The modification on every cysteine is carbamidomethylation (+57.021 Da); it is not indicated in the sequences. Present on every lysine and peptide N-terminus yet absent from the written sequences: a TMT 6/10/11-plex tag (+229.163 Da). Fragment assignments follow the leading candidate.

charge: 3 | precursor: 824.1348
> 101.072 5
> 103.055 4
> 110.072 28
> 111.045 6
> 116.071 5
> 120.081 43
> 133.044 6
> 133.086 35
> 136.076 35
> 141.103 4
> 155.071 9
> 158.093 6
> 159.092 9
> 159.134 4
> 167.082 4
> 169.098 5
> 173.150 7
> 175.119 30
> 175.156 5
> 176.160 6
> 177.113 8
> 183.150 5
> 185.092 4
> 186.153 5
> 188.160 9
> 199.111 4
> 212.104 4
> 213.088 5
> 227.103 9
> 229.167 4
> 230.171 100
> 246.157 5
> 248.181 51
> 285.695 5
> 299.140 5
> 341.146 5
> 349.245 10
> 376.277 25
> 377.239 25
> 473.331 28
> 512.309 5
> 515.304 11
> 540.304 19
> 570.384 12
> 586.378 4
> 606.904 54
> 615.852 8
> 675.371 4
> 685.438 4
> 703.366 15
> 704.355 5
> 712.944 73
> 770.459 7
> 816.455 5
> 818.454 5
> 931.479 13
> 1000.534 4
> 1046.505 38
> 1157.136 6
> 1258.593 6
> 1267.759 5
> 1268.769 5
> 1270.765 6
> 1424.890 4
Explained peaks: 175.119 = y1 +R, 246.157 = y2 +A, 685.438 = y6, 606.904 = y9 2+ +GLK, 1424.890 = y11 +PD, 712.944 = y11 2+, 770.459 = y12 2+ +D, 377.239 = b1 +F, 540.304 = b2 +Y, 703.366 = b3 +Y, 816.455 = b4 +I, 931.479 = b5 +D, 1046.505 = b6 +D, 1258.593 = b8 +PD, 158.093 = y1-NH3, 349.245 = a1, 512.309 = a2, 675.371 = a3, 818.454 = prec-NH3 3+, 185.092 = int(DP-CO), 213.088 = int(DP), 120.081 = immonium F, 136.076 = immonium Y, 230.171 = tag ion
Putative IDs:
  FYYIDDPDGLKVNIIAR - very high, 99%
Molecular formula: C110[13C]8H182N24[15N]2O31; Theoretical neutral mass: 2469.3673 Da; Backbone bonds with an ion: 10 of 16; Protein: Complement C3 (C3, Q2UVX4); Protein positions: 241-257; Protein's organism: Bos taurus; Order not fixed by the main ion series: P7-D8, G9-K11, V12-I15

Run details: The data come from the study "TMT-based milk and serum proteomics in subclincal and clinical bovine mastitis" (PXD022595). Biological source: Bos taurus. Enzyme: trypsin. Which instrument? Q Exactive.